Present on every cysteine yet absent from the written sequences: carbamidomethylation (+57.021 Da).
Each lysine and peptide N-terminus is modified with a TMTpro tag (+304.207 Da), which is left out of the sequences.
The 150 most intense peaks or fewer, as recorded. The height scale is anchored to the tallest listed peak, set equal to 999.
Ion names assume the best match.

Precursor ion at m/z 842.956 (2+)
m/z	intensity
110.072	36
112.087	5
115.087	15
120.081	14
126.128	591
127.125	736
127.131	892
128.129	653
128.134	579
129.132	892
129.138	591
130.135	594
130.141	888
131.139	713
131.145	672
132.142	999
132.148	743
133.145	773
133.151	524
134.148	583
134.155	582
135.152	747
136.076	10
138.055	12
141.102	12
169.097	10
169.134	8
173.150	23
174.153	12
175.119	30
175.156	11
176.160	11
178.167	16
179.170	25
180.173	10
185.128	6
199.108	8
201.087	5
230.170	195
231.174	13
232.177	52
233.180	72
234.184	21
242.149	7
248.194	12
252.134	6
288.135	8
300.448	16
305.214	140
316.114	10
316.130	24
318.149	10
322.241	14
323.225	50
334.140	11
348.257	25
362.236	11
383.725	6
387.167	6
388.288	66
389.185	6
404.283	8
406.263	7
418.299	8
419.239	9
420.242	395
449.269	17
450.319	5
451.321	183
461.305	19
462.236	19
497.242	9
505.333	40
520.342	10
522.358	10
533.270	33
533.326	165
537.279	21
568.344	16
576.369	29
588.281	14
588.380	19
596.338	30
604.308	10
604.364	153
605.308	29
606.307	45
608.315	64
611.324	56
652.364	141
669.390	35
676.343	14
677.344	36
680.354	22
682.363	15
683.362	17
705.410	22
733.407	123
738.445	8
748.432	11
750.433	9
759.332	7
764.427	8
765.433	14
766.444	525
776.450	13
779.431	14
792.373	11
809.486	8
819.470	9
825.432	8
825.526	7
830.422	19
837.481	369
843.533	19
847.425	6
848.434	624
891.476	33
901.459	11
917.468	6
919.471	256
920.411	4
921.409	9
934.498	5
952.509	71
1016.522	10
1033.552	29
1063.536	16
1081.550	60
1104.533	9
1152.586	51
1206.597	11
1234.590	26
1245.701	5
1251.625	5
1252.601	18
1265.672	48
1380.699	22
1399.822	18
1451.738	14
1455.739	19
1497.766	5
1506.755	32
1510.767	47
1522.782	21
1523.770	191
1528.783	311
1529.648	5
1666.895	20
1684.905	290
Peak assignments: tag reporter at 132.142 | tag reporter at 127.131 | tag reporter at 129.132 | tag reporter at 130.141 | tag reporter at 133.145 | tag reporter at 135.152 | tag reporter at 132.148 | tag reporter at 127.125 | tag reporter at 131.139 | tag reporter at 131.145 | tag reporter at 128.129 | b5+ at 848.434 | tag reporter at 130.135 | tag reporter at 126.128 | tag reporter at 129.138 | tag reporter at 134.148 | tag reporter at 134.155 | tag reporter at 128.134 | y3+ at 766.444 | tag reporter at 133.151 | b1+ at 420.242 | y4+ at 837.481 | p+ at 1684.905 | b6+ at 919.471 | y1+ at 451.321 | b2+ at 533.326 | b3+ at 604.364 | y2-NH3+ at 652.364 | intact tag at 305.214 | b4+ at 733.407 | y5+ at 952.509 | y6+ at 1081.550 | y7+ at 1152.586 | y8+ at 1265.672 | a2+ at 505.333 | y2+ at 669.390 | a6+ at 891.476 | a3+ at 576.369 | b8+ at 1234.590 | PW(diox) internal at 316.130 | a4+ at 705.410 | b5-H2O+ at 830.422 | y6-H2O+ at 1063.536 | AP-CO internal at 141.102 | y3-H2O+ at 748.432 | a8+ at 1206.597 | b6-H2O+ at 901.459 | AP internal at 169.097 | AED internal at 316.114 | b7+ at 1016.522 | y4-H2O+ at 819.470 | y4++ at 419.239 | PW(diox)-CO internal at 288.135 | LA internal at 185.128 | APW(diox) internal at 387.167 | AE internal at 201.087 | y5-H2O+ at 934.498
Candidates, best first:
1. DLAEDAPW(diox)K (confidence 0.90)
Chemical formula: C63[13C]14H119N13[15N]4O24 | Calculated mass: 1683.8965 Da | Backbone bonds with an ion: 8 of 8 | Precursor neutral mass: 1683.897 Da | Stretches of unproven order: none

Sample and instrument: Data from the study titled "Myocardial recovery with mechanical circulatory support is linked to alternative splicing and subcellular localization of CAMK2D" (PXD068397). The origin of the sample is Homo sapiens. Enzymatic digestion was performed using trypsin. Instrument used: Q Exactive HF-X. Fragments with a clear isotope pattern were recalculated as singly charged ions.